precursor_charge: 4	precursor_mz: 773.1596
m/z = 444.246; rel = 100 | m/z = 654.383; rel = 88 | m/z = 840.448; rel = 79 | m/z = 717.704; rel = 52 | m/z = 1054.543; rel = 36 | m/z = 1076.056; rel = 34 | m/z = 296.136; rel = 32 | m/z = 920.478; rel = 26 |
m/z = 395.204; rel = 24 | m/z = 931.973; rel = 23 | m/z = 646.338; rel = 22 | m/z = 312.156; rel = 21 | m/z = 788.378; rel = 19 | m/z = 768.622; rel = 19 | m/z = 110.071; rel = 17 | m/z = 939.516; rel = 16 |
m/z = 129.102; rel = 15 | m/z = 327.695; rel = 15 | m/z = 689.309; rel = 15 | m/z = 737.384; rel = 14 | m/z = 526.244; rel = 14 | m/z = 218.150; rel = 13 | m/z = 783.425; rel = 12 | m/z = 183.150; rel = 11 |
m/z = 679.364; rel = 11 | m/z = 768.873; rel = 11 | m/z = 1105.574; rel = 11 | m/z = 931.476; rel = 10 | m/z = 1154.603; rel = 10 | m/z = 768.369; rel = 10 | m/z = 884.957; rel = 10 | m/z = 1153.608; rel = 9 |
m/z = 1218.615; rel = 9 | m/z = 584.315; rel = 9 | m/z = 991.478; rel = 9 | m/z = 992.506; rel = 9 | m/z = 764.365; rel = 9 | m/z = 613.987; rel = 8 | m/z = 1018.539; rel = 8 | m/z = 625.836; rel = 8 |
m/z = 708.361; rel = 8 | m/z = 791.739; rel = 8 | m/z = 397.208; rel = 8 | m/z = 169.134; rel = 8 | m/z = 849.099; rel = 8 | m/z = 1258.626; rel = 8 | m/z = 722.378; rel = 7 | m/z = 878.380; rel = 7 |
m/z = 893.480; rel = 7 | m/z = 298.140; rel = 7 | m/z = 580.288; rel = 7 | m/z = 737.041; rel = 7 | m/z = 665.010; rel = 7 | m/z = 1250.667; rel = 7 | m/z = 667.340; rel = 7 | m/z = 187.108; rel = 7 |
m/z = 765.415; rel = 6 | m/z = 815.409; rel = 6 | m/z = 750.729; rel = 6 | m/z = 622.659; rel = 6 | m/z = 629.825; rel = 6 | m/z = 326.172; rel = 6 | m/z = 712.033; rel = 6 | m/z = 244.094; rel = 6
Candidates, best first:
- TGHVMYVKDQVGKPLDAPVDVGEPIPEAK 99%
Formula: C138H221N35O43S; Monoisotopic mass: 3088.5903 Da; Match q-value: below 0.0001; Taxon: Methanococcus maripaludis; Observed mass: 3088.609 Da
Fragment matches: y2 218.150 | y4 444.246 | y6 654.383 | y6^2+ 327.695 | y7 783.425 | y8 840.448 | y9 939.516 | y10 1054.543 | y11 1153.608 | y12 1250.667 | y12^2+ 625.836 | b3 296.136 | b4 395.204 | b5 526.244 | b6 689.309 | b7 788.378 | b10^2+ 580.288 | b11 1258.626 | b13^2+ 722.378 | b16^2+ 884.957 | b17^2+ 920.478 | b17^3+ 613.987 | b18^3+ 646.338 | b19^2+ 1018.539 | b19^3+ 679.364 | b20^2+ 1076.056 | b20^3+ 717.704 | b21^3+ 750.729 | b23^2+ 1218.615 | y1-H2O 129.102 | y7-H2O 765.415 | int DQ 244.094 | int PEA 298.140 | int PVD 312.156 | int PLD 326.172 | int PLDA 397.208 | Imm-H 110.071 | y11 isotope 1154.603

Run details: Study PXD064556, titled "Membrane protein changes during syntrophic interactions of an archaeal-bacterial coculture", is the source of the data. Species listed for the study: Nitratidesulfovibrio vulgaris str. Hildenborough and Methanococcus maripaludis S2. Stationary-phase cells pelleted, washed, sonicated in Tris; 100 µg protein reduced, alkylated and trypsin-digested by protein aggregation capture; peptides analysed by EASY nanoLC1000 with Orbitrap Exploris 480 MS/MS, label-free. Recorded for this sample: treatment: monoculture; material: whole cells; medium: CCMA medium, anaerobic, 37 °C; time: stationary phase. The peptides come from proteins digested with trypsin. Note that the data were acquired on Orbitrap Exploris 480 with HCD fragmentation.